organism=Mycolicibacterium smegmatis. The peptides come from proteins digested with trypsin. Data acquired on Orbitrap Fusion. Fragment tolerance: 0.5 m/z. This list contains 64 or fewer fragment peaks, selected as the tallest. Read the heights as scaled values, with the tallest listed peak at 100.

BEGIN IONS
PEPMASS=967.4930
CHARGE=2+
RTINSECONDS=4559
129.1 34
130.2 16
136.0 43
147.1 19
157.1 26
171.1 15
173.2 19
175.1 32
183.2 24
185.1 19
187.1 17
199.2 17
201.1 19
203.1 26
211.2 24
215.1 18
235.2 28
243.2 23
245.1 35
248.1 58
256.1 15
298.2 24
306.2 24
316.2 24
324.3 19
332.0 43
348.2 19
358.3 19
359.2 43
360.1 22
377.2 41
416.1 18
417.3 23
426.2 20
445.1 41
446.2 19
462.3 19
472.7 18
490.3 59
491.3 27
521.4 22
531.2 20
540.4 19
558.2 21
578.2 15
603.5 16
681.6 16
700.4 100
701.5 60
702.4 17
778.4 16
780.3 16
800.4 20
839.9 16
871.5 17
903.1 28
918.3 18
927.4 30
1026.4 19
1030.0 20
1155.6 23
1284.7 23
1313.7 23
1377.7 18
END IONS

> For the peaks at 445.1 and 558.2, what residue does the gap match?
With a residue mass of 113.1, leucine or isoleucine (L/I) matches the gap of 113.1.

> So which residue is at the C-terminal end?
Lysine [K].

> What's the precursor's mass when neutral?
1932.971 Da = 2 × (m/z − 1.00728).

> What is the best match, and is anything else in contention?
* LSDELGGGSM[+15.9949]TGLPIIETK, probability 99%

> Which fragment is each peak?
[(700.4, "y6"), (701.5, "y6 iso1"), (490.3, "y4"), (248.1, "y2"), (445.1, "b4"), (377.2, "y3"), (129.1, "y1-H2O"), (491.3, "y4 iso1"), (298.2, "b3-H2O"), (183.2, "b2-H2O"), (316.2, "b3"), (417.3, "a4"), (1313.7, "b14-H2O"), (558.2, "b5"), (173.2, "a2"), (147.1, "y1"), (201.1, "b2"), (603.5, "y5 or y11^2")]

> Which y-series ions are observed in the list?
y1, y2, y3, y4 and y6.

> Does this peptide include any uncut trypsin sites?
No missed cleavages.

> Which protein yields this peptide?
ATP synthase subunit alpha (atpA, A0R202), residues 315 to 333.